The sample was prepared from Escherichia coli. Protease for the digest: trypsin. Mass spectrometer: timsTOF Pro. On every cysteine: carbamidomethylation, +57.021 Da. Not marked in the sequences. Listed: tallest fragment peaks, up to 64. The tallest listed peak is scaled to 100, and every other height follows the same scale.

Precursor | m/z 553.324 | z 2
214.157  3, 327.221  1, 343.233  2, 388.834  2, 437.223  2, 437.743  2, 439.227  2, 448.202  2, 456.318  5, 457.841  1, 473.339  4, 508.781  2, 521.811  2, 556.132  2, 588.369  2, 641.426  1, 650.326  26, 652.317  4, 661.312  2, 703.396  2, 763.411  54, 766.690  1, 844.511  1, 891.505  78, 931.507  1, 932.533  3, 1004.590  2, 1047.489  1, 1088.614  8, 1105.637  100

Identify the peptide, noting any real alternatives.
TLKINVFDR
ID confidence: 99%
Next best: none close

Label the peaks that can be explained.
precursor 1105.64
y(7) 891.51
y(6) 763.41
y(5) 650.33
b(4) 456.32
y(7)-NH3++ 437.74
b(3) 343.23
y(8) 1004.59

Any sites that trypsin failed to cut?
Missed after K3; count 1.

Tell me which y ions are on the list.
y5, y6, y7 and y8.